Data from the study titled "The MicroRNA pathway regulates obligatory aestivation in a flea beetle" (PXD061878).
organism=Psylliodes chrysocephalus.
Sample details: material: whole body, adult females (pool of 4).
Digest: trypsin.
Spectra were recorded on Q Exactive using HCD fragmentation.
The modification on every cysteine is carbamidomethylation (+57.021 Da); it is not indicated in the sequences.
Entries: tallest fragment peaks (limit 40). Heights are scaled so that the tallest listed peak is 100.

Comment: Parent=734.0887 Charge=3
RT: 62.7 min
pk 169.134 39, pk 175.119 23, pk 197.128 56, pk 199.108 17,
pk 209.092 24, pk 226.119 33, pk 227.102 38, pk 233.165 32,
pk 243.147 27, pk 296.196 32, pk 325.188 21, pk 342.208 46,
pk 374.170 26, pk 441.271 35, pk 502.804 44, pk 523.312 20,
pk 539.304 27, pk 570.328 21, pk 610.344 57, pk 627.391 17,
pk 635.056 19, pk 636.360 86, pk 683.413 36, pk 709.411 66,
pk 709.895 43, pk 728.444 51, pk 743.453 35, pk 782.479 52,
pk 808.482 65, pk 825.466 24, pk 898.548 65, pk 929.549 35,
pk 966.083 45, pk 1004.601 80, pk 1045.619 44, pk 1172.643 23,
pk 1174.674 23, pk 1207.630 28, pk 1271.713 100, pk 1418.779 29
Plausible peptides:
  NKVDILVFPEFGLTNIRPK - very high
Modifications: none | Theoretical neutral mass: 2199.2416 Da | Precursor error: +1.2 ppm | Backbone bonds with an ion: 9 of 18 | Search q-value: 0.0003 | Organism: Psylliodes chrysocephalus | Measured neutral mass: 2199.244 Da | Residues the ladder does not order: N1-K2, V3-I5, P9-E10, G12-L13, N15-K19
Assigned peaks:
  1271.71 y11
  636.36 y11++
  898.55 y8
  782.48 b7
  728.44 y6
  1045.62 y9
  709.90 y12++
  227.10 internal PE
  683.41 b6
  441.27 internal VDIL
  929.55 b8
  226.12 b2-NH3
  1418.78 y12
  243.15 b2
  374.17 internal FPE
  209.09 internal PE-H2O
  570.33 b5
  325.19 b3-NH3
  523.31 y9++
  199.11 internal PE-CO
  627.39 y5